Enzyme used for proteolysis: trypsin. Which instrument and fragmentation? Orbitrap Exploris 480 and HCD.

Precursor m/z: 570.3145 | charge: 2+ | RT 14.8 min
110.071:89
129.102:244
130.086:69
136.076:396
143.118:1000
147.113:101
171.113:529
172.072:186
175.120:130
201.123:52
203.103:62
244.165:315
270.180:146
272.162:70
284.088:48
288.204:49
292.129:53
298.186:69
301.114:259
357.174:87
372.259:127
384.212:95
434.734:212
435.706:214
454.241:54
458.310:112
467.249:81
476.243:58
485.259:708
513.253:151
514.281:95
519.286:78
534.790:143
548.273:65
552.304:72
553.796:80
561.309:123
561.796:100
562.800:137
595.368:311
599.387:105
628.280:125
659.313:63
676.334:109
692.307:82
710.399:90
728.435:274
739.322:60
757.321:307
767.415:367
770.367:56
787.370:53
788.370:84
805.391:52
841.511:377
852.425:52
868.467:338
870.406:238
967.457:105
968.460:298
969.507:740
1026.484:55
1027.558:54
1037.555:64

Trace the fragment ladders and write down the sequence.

Since the precursor at m/z 570.3145 has charge 2+, its neutral mass is 1138.614 Da.

Take water plus a proton (19.018) as the start and read the y series from the C-terminus:
y1 175.120: +156.102 = R
y2 288.204: +113.084 = L/I
y4 458.310: +170.106 = a gap consistent with A + V, or G + L/I
y5 595.368: +137.058 = H
y6 710.399: +115.031 = D
y7 767.415: +57.016 = G
y8 868.467: +101.052 = T
y9 969.507: +101.040 = T
Between the last y ion and the whole peptide (MH+): 170.11 = a gap consistent with A + V, or G + L/I

For the b series, read from the N-terminus and start from a proton (1.007):
b2 171.113: +170.106 = a gap consistent with A + V, or G + L/I
b3 272.162: +101.049 = T
b? 852.425: +580.263 = a stretch that the mass alone does not identify
Remaining mass between the last b ion and MH+ - H2O: 269.19 = a gap consistent with L/I + R

Putting the steps together: [170.106 Da]TTGDH[170.106 Da]LR. This is not a full sequence. L is written for L/I.

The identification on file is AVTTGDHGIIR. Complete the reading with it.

Gap 170.106 -> AV (170.106)
Gap 170.106 -> GI (170.106)
The whole peptide comes to 1138.609 Da, against 1138.614 measured.

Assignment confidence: high
Marked peaks:
110.071	imm(H)
143.118	a2
171.113	b2
175.120	y1
201.123	int. VT
203.103	int. TT
244.165	a3
272.162	b3
288.204	y2
298.186	y5^2
384.212	y7^2
434.734	y8^2
458.310	y4
485.259	y9^2
534.790	y10^2
561.309	precursor-H2O^2
561.796	precursor-NH3^2
595.368	y5
710.399	y6
767.415	y7
852.425	b9
868.467	y8
969.507	y9